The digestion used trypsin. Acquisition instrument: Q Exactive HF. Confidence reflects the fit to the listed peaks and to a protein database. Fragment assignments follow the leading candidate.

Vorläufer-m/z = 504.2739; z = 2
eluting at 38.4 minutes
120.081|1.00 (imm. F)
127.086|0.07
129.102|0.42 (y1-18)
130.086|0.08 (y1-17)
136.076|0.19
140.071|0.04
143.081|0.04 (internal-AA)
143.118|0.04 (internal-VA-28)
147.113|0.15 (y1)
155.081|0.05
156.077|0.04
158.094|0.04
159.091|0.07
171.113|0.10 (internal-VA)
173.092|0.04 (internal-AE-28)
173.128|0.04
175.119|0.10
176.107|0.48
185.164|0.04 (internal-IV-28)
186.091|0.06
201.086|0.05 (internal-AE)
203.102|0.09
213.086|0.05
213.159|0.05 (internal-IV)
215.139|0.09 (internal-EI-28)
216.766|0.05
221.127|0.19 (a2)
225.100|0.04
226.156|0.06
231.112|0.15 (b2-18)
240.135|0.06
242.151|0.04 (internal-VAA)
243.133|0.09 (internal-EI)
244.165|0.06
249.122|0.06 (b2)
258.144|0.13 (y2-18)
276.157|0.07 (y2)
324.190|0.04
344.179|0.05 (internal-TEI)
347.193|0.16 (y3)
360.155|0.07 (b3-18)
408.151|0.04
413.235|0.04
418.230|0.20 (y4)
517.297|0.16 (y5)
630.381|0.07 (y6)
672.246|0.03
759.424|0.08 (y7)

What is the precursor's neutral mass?
The m/z less the proton mass (1.00728), all multiplied by 2, is 1006.533 Da.

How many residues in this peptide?
Residues: 9.

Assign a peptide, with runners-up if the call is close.
FTEIVAAEK
Probability correct: 0.99

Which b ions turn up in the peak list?
b2.

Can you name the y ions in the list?
y1, y2, y3, y4, y5, y6 and y7.

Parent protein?
chitinase (CNMCM8927_000900, A0AAN5YJ33, Aspergillus lentulus), residues 390 to 398; it is shared, with other genes numbering 2.

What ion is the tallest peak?
m/z 120.081, ion imm. F, the immonium ion of phenylalanine.